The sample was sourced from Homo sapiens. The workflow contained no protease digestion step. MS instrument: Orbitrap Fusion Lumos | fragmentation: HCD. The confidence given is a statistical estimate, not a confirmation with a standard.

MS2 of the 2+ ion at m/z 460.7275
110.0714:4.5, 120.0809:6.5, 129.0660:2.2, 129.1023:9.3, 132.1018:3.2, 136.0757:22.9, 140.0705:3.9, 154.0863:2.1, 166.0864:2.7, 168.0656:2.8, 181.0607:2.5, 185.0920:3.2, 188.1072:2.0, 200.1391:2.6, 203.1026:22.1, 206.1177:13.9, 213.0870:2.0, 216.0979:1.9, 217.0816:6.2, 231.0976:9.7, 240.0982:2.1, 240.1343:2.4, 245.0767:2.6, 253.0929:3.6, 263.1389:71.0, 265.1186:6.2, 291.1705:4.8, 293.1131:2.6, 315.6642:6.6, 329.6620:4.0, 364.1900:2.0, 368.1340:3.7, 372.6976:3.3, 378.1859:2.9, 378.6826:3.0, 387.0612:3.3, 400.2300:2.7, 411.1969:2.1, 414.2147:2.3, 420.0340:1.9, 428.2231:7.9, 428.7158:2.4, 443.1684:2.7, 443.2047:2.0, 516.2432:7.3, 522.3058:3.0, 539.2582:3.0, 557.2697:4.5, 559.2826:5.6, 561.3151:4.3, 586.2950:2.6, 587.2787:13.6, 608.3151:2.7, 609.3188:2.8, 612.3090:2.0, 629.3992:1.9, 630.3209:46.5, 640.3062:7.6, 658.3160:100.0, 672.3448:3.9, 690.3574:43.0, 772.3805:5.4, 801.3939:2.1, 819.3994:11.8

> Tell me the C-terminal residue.
Phenylalanine [F].

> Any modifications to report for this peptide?
None.

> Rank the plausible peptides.
TEERAAPF
Match probability: 99%

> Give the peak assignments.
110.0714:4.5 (unknown), 120.0809:6.5 (imm(F)), 129.0660:2.2 (unknown), 129.1023:9.3 (unknown), 132.1018:3.2 (unknown), 136.0757:22.9 (unknown), 140.0705:3.9 (unknown), 154.0863:2.1 (unknown), 166.0864:2.7 (y1), 168.0656:2.8 (unknown), 181.0607:2.5 (unknown), 185.0920:3.2 (unknown), 188.1072:2.0 (unknown), 200.1391:2.6 (unknown), 203.1026:22.1 (a2), 206.1177:13.9 (unknown), 213.0870:2.0 (b2-H2O), 216.0979:1.9 (unknown), 217.0816:6.2 (unknown), 231.0976:9.7 (b2), 240.0982:2.1 (unknown), 240.1343:2.4 (internal AAP), 245.0767:2.6 (unknown), 253.0929:3.6 (unknown), 263.1389:71.0 (y2), 265.1186:6.2 (unknown), 291.1705:4.8 (unknown), 293.1131:2.6 (unknown), 315.6642:6.6 (unknown), 329.6620:4.0 (b6²⁺), 364.1900:2.0 (unknown), 368.1340:3.7 (unknown), 372.6976:3.3 (unknown), 378.1859:2.9 (b7²⁺), 378.6826:3.0 (unknown), 387.0612:3.3 (unknown), 400.2300:2.7 (unknown), 411.1969:2.1 (unknown), 414.2147:2.3 (unknown), 420.0340:1.9 (unknown), 428.2231:7.9 (internal ERAA), 428.7158:2.4 (unknown), 443.1684:2.7 (unknown), 443.2047:2.0 (unknown), 516.2432:7.3 (b4), 522.3058:3.0 (unknown), 539.2582:3.0 (unknown), 557.2697:4.5 (unknown), 559.2826:5.6 (a5), 561.3151:4.3 (y5), 586.2950:2.6 (unknown), 587.2787:13.6 (b5), 608.3151:2.7 (unknown), 609.3188:2.8 (unknown), 612.3090:2.0 (unknown), 629.3992:1.9 (unknown), 630.3209:46.5 (a6), 640.3062:7.6 (b6-H2O), 658.3160:100.0 (b6), 672.3448:3.9 (y6-H2O), 690.3574:43.0 (y6), 772.3805:5.4 (unknown), 801.3939:2.1 (y7-H2O), 819.3994:11.8 (y7)

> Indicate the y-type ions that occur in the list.
y1, y2, y5, y6 and y7.

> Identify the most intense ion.
The peak at m/z 658.3160 belongs to b6, i.e. the first 6 residues (TEERAA), charge 1+.

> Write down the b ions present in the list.
b2, b4, b5, b6 and b7.

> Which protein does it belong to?
Inorganic pyrophosphatase (PPA1, Q15181), residues 6 to 13.